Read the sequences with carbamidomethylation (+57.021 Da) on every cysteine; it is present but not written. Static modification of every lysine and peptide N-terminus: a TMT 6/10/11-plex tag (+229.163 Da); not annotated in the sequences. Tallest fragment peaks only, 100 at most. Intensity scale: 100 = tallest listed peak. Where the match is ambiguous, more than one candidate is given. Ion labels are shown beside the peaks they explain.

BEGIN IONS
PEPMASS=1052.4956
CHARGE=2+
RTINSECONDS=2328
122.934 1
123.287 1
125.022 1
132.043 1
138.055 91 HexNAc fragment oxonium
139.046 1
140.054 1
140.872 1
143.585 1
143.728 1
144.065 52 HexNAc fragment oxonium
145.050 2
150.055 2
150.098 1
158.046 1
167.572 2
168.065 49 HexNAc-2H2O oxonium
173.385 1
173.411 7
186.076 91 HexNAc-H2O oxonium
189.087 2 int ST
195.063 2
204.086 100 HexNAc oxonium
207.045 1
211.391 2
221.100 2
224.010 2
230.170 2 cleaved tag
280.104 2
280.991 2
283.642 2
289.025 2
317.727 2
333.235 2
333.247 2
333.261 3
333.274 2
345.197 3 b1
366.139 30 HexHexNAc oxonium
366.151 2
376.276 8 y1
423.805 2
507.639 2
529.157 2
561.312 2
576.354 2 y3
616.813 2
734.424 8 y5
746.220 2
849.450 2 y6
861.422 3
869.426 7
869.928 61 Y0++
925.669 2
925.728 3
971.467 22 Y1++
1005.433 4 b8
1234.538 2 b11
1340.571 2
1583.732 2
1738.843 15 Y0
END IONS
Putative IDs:
1. DNGASTDDSAAEK with O-linked sugar of composition HexNAc1Hex1 (+365.132 Da); the site is not settled | very likely, 90%

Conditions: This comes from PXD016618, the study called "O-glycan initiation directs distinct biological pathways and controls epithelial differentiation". The sample was obtained from Homo sapiens. Experimental condition: run type: fraction series; strain: HaCaT; material: keratinocyte cell line; extract: Jacalin lectin enriched desialylated O-glycopeptides; method: TMT10plex, Orbitrap Fusion, HCD/ETD; mixed conditions: wild type, GALNT1 knockout, GALNT2 knockout, GALNT3 knockout (three clones each); fraction: high pH wash. Proteolysis was carried out with trypsin.